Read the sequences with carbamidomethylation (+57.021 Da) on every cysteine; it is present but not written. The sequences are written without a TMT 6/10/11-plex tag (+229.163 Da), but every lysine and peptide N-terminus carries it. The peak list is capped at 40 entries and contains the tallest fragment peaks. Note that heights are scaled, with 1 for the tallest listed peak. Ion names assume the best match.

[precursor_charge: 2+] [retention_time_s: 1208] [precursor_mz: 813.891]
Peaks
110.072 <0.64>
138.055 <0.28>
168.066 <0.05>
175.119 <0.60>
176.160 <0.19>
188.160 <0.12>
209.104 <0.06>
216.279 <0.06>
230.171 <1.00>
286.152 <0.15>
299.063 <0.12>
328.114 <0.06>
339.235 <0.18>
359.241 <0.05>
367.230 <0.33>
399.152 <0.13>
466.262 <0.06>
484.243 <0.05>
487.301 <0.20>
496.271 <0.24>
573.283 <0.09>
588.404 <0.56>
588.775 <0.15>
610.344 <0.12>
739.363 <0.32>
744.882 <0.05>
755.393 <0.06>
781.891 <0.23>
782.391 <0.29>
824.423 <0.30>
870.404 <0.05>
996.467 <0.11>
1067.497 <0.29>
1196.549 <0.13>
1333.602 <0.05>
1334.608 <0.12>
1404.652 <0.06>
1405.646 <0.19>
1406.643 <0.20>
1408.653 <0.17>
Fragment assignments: {"110.07": "Imm-H", "175.12": "y1", "230.17": "tag ion", "339.24": "a1", "359.24": "y3", "367.23": "b1", "496.27": "b2", "610.34": "y6", "739.36": "b5", "781.89": "precursor-CH4SO^2", "782.39": "precursor-CH4SO^2 M+1", "824.42": "y8-CH4SO", "870.40": "b6", "996.47": "y10-CH4SO", "1196.55": "y12-CH4SO"}
Matches:
- HEAGDMM[+15.9949]GGHAIR	85%
- HEAGDM[+15.9949]MGGHAIR	10%
The peaks do not settle the modification site.
Chemical formula: C63[13C]4H108N21[15N]O21S2
Calculated mass: 1625.7605 Da

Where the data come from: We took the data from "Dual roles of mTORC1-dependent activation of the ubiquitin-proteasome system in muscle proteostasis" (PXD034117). The sample is from Mus musculus. Sample conditions: material: skeletal muscle. Enzyme: trypsin. Recorded on Q Exactive HF.